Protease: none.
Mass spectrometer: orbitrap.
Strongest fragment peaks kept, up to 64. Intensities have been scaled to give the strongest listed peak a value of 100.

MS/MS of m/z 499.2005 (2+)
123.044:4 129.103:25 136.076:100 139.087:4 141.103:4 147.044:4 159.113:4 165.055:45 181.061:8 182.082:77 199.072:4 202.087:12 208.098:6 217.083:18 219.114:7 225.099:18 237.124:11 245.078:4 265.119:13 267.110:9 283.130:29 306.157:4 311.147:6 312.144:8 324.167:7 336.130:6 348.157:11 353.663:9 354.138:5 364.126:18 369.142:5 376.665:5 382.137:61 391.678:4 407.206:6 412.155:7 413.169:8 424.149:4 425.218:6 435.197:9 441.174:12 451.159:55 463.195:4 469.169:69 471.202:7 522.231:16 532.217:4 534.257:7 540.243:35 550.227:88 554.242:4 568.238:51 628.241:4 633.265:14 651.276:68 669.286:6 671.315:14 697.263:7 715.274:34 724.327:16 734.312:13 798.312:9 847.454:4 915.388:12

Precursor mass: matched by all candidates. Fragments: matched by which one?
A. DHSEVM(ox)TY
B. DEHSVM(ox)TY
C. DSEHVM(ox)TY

B
The number of matched b and y ions is 5 for A, 7 for B and 5 for C.

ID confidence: 99%
Peak assignments: Imm-Y 136.076, y1 182.082, a2 217.083, internal HS 225.099, b2 245.078, y2-H2O 265.119, internal EH 267.110, y2 283.130, internal HSV-H2O 306.157, internal HSV 324.167, a3 354.138, b3-H2O 364.126, b3 382.137, y3-H2O 412.155, a4 441.174, b4-H2O 451.159, b4 469.169, internal HSVM(ox) 471.202, a5 540.243, b5-H2O 550.227, b5 568.238, b6-CH4SO 651.276, b6-H2O 697.263, b6 715.274, b7-H2O 798.312